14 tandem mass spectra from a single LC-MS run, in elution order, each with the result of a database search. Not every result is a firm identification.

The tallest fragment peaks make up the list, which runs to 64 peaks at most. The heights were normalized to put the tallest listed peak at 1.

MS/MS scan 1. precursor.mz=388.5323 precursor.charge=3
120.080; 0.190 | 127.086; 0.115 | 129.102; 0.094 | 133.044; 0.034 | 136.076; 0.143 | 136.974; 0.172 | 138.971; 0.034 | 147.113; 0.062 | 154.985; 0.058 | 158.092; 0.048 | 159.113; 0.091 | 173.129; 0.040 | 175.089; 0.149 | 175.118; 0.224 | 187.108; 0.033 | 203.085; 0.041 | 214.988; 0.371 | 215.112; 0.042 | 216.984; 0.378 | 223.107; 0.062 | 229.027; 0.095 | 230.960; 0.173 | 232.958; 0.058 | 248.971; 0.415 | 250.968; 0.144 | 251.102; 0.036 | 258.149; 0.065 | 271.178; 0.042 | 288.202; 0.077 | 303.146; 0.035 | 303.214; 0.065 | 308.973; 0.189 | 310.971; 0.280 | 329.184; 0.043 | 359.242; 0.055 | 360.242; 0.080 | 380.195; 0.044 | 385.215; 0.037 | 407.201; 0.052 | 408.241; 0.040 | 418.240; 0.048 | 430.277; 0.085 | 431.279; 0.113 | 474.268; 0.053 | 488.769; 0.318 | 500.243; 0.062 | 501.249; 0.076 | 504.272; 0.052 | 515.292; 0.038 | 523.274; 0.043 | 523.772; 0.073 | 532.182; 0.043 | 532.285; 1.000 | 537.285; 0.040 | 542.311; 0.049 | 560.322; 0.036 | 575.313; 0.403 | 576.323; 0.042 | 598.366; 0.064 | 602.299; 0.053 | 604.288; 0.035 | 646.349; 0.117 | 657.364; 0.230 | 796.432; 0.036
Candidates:
* KM(+15.99)AEQEQRK	very low
* TRESEEQKR as its M+1 isotope	very low
Different peptides fit this precursor.
Ions assigned for the first candidate: y1 = 147.113 | y2 = 303.214 | y3 = 431.279 | y4 = 560.322 | b5 = 604.288 | y1-18 = 129.102 | y4-18 = 542.311 | b8-18^2+ = 500.243

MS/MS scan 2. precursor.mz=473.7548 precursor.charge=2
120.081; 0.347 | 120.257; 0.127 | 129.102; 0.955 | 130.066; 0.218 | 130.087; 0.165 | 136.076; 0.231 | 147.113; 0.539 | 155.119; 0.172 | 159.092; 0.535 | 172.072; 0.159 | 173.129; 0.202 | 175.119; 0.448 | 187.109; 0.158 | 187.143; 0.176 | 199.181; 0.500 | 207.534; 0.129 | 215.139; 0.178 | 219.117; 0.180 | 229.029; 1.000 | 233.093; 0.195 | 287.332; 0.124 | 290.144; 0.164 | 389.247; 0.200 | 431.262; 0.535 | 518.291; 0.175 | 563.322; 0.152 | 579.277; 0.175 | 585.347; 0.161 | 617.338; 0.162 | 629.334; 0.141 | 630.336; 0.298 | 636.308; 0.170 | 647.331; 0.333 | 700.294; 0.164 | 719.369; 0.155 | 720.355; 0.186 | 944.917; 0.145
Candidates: none found

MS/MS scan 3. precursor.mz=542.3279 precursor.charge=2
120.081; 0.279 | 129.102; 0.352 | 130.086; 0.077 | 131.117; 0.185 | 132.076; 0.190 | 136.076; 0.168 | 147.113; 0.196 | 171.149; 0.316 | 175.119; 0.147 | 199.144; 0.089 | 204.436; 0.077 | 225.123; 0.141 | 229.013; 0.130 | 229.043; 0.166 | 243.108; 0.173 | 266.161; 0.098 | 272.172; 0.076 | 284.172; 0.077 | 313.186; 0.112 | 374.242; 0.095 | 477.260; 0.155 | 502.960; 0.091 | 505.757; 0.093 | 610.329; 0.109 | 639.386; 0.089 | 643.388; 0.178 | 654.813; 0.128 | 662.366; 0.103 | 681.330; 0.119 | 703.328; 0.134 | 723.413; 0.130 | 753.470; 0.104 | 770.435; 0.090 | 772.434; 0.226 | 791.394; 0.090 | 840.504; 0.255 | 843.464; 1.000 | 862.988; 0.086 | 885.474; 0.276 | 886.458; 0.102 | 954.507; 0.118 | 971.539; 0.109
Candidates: no reliable match

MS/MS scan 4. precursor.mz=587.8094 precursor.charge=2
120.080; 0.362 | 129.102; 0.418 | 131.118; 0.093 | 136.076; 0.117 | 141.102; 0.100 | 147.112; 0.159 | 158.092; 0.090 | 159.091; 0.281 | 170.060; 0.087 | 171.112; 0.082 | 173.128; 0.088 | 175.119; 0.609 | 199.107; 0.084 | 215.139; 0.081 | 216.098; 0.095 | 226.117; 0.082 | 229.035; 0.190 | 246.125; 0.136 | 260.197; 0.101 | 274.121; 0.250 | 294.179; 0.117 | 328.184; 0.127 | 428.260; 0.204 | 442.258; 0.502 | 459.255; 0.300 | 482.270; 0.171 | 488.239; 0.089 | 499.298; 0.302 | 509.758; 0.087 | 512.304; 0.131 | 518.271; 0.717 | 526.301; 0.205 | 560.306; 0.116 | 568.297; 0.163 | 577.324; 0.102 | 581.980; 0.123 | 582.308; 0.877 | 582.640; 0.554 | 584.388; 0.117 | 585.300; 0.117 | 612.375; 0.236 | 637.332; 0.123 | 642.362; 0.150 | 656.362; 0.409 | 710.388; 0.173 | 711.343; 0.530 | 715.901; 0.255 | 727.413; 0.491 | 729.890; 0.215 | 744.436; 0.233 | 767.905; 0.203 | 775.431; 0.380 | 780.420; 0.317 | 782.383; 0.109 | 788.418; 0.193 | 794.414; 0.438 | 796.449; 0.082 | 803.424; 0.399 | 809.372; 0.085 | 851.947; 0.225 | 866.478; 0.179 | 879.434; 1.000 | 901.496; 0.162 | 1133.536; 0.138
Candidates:
* LC(+57.02)IEVTPQSK	moderate
Ions assigned: y1 = 147.112 | y4 = 459.255 | y5 = 560.306 | y7 = 788.418 | y8 = 901.496 | b2 = 274.121 | y1-18 = 129.102 | a2 = 246.125
Another precursor seems to contribute: RASALIDRPAPYFER (3+, m/z 587.98): y1 = 175.119 | b5 = 499.298 | y5 = 711.343 | y6 = 782.383 | y7 = 879.434

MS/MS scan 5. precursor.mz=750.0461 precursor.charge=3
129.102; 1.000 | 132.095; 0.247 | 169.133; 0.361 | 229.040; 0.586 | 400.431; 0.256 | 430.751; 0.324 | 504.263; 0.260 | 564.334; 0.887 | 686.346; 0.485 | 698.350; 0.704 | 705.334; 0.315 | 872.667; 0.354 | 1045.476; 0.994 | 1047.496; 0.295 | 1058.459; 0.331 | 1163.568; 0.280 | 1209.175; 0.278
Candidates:
* KPPGAAPLGAM(+15.99)PVPDQPSSASEK	low
Ions assigned: y7 = 705.334 | y10 = 1045.476 | b10^2+ = 430.751 | b11^2+ = 504.263 | y1-18 = 129.102

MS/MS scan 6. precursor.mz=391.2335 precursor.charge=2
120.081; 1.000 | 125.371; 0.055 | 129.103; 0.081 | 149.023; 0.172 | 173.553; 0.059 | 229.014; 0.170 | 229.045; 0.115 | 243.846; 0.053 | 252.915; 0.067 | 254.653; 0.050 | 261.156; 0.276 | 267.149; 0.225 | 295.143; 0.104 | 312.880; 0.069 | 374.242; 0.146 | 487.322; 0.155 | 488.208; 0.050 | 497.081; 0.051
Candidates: none found

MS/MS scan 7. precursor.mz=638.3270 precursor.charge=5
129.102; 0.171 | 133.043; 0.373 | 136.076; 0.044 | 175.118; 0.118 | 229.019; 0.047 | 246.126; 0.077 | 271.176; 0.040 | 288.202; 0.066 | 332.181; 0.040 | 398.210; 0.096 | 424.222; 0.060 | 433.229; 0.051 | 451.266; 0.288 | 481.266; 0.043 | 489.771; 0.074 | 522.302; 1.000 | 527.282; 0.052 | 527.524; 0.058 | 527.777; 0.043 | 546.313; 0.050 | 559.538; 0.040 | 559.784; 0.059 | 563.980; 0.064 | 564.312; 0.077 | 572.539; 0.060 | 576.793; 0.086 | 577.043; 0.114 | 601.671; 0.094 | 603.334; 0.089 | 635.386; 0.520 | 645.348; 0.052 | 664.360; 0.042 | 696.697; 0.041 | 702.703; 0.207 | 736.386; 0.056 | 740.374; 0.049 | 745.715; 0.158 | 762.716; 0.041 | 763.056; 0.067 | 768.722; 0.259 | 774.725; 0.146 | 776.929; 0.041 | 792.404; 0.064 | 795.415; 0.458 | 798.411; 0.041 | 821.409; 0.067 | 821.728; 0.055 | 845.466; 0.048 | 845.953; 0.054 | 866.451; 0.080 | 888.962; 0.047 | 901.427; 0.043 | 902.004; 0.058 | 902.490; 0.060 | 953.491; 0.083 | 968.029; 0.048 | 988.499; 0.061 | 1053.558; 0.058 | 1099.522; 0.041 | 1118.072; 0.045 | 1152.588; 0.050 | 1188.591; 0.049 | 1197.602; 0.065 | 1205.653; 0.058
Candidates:
* NSKPVHTTILNPHIHLMGDESAC(+57.02)IAYIR	very high
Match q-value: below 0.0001
Ions assigned: y1 = 175.118 | y2 = 288.202 | y3 = 451.266 | y4 = 522.302 | y5 = 635.386 | y6 = 795.415 | y6^2+ = 398.210 | y7 = 866.451 | y8 = 953.491 | b6^2+ = 332.181 | b8^2+ = 433.229 | b9^2+ = 489.771 | b10^2+ = 546.313 | b11 = 1205.653 | b11^2+ = 603.334 | b14^2+ = 776.929 | b15^2+ = 845.466 | b15^3+ = 563.980 | b16^2+ = 902.004 | b16^3+ = 601.671 | b17^3+ = 645.348 | b18^3+ = 664.360 | b19^3+ = 702.703 | b20^2+ = 1118.072 | b20^3+ = 745.715 | b21^3+ = 774.725 | b22^3+ = 798.411 | y2-17 = 271.176 | b8-18^2+ = 424.222 | b21-18^2+ = 1152.588 | b22-17^2+ = 1188.591 | immonium C(cam) = 133.043 | immonium Y = 136.076 | b15^3+ iso1 = 564.312

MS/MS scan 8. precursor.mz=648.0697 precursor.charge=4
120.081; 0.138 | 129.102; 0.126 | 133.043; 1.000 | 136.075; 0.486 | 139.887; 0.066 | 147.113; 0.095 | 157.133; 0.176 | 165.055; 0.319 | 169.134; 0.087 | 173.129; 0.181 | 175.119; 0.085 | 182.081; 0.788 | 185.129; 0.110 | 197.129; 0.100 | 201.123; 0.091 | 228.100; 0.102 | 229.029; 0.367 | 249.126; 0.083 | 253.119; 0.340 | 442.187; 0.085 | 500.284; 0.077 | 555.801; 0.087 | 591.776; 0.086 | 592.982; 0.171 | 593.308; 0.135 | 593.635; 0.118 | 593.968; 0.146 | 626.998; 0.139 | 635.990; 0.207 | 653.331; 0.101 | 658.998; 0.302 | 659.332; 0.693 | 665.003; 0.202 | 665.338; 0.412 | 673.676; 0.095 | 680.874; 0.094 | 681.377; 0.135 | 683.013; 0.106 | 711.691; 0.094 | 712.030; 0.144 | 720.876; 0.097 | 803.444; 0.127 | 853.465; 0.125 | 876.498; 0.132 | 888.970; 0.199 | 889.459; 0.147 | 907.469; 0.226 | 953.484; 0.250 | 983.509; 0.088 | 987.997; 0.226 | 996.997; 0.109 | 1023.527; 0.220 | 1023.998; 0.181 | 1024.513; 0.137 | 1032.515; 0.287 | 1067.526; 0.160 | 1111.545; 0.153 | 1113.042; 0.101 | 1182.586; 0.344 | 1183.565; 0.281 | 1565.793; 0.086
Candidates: none found

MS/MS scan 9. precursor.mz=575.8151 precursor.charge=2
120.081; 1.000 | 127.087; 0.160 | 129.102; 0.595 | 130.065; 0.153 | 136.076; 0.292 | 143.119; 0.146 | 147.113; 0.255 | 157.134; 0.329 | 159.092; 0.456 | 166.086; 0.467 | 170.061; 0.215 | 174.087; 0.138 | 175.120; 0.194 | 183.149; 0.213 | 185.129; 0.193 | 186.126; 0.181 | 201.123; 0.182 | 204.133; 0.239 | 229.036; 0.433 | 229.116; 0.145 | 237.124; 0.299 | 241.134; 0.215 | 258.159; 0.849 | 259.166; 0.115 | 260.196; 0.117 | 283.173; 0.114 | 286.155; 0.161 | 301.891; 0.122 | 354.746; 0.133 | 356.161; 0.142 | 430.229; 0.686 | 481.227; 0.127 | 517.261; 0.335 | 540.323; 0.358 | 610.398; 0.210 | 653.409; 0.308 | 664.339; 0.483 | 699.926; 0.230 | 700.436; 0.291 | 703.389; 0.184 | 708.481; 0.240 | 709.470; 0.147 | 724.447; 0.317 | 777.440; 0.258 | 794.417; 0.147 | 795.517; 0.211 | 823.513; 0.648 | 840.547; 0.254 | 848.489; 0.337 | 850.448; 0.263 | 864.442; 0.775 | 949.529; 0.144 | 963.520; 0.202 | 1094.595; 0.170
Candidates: no confident match

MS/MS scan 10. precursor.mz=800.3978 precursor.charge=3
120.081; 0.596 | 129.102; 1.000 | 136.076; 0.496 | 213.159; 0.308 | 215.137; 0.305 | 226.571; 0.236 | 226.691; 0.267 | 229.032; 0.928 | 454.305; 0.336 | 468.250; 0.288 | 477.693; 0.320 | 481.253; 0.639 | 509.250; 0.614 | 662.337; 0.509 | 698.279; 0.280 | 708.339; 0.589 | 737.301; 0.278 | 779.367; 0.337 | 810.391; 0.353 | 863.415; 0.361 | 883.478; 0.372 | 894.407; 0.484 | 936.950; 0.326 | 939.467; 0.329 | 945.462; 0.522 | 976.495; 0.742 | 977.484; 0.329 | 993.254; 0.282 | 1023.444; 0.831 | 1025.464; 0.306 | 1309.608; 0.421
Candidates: no peptide assigned

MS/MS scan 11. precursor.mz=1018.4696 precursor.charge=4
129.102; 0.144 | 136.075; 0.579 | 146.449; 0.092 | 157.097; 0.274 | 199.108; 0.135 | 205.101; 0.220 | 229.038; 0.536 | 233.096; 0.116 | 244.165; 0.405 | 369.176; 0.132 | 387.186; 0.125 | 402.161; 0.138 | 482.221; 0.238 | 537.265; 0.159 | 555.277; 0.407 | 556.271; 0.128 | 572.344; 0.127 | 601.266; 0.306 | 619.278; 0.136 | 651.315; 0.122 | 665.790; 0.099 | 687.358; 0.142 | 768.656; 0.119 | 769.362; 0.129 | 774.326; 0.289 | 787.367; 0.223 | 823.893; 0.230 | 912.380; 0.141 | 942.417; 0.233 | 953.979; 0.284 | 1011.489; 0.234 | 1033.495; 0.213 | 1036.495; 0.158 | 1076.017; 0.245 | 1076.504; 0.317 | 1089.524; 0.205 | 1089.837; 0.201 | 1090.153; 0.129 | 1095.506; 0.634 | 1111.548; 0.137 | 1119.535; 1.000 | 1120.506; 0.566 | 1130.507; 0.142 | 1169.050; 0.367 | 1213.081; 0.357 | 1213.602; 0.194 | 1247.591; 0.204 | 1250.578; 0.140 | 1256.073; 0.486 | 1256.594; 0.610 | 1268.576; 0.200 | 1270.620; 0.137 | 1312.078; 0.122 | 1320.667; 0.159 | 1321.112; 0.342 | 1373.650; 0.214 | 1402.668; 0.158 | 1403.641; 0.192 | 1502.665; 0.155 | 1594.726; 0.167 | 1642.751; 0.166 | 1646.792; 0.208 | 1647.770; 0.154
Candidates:
* TMPTSTPAPPSAEYESSVSEDFLSSVDEENKADEAKPK	high
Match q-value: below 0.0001
Ions assigned: y2 = 244.165 | y5 = 572.344 | y6 = 687.358 | y12 = 1373.650 | y15 = 1646.792 | y15^2+ = 823.893 | y17^2+ = 953.979 | y18^2+ = 1011.489 | y19^2+ = 1076.017 | y20^2+ = 1119.535 | y21^2+ = 1169.050 | y23^2+ = 1256.073 | y30^2+ = 1642.751 | y30^3+ = 1095.506 | b2 = 233.096 | b6 = 619.278 | b8 = 787.367 | b13 = 1268.576 | y1-18 = 129.102 | y23-17^2+ = 1247.591 | y24-17^2+ = 1312.078 | b6-18 = 601.266 | b8-18 = 769.362 | b13-18 = 1250.578 | a2 = 205.101 | internal-PT = 199.108 | internal-PTST = 387.186 | internal-PPSAE = 482.221 | internal-PTSTPA = 555.277 | immonium Y = 136.075

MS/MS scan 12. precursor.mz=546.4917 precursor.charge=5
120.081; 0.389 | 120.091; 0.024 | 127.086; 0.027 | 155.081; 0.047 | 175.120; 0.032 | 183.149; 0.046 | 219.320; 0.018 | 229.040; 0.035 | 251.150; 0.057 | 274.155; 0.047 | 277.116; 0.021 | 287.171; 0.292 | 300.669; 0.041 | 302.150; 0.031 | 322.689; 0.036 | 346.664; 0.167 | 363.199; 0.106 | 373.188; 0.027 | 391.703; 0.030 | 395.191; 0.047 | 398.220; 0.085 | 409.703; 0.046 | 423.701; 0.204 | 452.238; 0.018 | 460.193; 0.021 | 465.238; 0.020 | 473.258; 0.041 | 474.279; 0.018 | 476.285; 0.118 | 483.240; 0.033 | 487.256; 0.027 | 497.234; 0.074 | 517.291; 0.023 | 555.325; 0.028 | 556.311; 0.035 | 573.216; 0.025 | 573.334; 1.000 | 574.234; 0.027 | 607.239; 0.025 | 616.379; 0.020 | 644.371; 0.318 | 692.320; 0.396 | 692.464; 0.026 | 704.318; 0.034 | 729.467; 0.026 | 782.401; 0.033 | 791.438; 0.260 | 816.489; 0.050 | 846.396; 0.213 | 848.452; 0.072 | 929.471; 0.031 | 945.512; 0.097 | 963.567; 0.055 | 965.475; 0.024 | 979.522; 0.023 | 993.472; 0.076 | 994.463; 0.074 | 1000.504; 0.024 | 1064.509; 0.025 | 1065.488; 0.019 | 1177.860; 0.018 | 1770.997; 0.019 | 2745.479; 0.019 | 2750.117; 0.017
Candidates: unassigned

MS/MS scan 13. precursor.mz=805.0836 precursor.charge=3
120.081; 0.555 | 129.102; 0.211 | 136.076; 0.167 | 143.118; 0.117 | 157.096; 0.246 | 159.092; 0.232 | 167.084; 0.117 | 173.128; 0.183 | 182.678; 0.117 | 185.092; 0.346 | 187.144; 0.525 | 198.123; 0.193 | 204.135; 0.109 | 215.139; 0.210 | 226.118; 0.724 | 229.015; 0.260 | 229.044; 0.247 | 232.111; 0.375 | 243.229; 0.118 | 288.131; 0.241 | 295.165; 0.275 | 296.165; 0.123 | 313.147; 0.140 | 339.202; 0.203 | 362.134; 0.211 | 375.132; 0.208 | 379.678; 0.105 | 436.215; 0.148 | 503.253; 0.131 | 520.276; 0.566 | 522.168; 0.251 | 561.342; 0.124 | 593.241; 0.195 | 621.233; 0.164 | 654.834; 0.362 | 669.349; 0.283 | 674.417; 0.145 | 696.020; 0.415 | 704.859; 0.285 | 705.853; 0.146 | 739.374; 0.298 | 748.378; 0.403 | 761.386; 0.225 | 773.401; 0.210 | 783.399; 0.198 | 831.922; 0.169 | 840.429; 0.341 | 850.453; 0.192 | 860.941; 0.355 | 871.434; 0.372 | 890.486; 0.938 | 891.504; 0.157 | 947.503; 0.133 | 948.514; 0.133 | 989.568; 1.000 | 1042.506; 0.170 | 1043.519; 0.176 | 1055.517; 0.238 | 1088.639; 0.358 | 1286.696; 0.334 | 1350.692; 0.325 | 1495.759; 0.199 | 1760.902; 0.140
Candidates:
* KVYELQSENLYKSDLEWLR	very low
Ions assigned: y12^2+ = 783.399 | y15^2+ = 947.503 | b4 = 520.276 | b12 = 1495.759 | b4-17 = 503.253 | b12-18^2+ = 739.374 | b14-18^2+ = 840.429 | immonium Y = 136.076 | immonium W = 159.092
Another precursor seems to contribute: C(+57.02)VDM(+15.99)VVSELTATIR (2+, m/z 805.40): b3 = 375.132 | b4 = 522.168 | b5 = 621.233 | y6 = 674.417 | y9 = 989.568 | y12 = 1350.692

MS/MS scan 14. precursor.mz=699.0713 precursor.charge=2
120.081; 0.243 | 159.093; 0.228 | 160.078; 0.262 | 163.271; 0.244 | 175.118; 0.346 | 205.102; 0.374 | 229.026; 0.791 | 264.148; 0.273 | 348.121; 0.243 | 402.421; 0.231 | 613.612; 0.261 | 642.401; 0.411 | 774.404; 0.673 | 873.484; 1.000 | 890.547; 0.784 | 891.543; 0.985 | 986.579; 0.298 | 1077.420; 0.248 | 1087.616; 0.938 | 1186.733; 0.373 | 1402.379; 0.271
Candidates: unknown

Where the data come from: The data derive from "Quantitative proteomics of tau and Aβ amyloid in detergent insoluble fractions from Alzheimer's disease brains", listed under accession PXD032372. The sample comes from Homo sapiens. Recorded for this sample: material: frontal cortex; clinical group: Alzheimer's disease. Protease: trypsin. Spectra were acquired by HCD fragmentation; the instrument was Orbitrap Eclipse.